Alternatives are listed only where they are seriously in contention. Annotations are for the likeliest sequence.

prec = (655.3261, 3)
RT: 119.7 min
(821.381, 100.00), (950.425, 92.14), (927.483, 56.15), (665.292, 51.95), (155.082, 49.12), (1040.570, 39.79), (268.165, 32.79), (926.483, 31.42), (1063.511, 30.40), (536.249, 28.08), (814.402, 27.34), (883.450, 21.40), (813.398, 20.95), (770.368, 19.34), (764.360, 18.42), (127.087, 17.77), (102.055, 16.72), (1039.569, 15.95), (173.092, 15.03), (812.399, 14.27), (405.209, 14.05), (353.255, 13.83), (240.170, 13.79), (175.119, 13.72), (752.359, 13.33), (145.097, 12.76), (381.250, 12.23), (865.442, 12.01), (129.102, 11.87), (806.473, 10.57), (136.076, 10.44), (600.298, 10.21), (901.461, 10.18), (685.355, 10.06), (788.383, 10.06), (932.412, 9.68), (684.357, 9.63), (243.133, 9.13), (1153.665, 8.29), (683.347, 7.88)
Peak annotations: 102.055 -> E immonium, 145.097 -> a2, 155.082 -> b2-H2O, 173.092 -> b2, 175.119 -> y1, 243.133 -> int IE, 405.209 -> y3, 536.249 -> y4, 600.298 -> b7, 665.292 -> y5, 764.360 -> y6, 770.368 -> b9-H2O, 788.383 -> b9, 821.381 -> y7, 883.450 -> b10-H2O, 901.461 -> b10, 932.412 -> y8-H2O, 950.425 -> y8, 1063.511 -> y9
Proposed peptide: ATADAGLSTLIEGVEMTER
Estimated confidence: 99%
Formula: C81H138N22O32S | Precursor error: -0.2 ppm | Matched intensity: 58% | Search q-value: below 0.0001 | Precursor neutral mass: 1962.956 Da | Residues the ladder does not order: A1-T2, A3-L7, S8-T9, T17-E18

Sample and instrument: Proteolytic enzyme: trypsin. Acquired on Orbitrap Exploris 480 with HCD.